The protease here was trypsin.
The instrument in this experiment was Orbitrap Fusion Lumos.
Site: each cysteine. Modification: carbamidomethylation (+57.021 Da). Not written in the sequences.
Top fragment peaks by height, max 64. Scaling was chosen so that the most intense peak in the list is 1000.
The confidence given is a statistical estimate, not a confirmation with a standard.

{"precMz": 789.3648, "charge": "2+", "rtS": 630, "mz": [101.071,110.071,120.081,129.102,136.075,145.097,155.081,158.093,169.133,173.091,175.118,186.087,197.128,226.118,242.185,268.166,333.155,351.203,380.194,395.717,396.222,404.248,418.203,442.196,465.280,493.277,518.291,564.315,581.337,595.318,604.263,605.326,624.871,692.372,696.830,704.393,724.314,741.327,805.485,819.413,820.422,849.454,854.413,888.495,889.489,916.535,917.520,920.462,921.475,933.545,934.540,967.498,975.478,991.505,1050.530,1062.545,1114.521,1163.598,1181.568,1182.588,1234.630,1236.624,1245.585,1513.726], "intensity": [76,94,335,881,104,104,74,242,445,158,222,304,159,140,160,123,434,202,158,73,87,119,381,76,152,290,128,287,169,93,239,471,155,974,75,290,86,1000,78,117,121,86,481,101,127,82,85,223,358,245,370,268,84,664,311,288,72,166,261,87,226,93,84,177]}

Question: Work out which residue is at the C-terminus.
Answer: It is arginine (R).

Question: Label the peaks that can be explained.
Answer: 175.12 is y1, 418.20 is y3, 604.26 is y5, 741.33 is y6, 854.41 is y7, 967.50 is y8, 1114.52 is y9, 1245.59 is y10, 696.83 is y11^2+, 186.09 is b2, 333.16 is b3, 724.31 is b6, 1050.53 is y9-CH4SO, 1181.57 is y10-CH4SO, 158.09 is a2, 101.07 is imm(Q), 110.07 is imm(H), 120.08 is imm(F)

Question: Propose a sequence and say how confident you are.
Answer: NAFMM(+15.99)LIHADQDR
How sure: 95%
Other contenders: -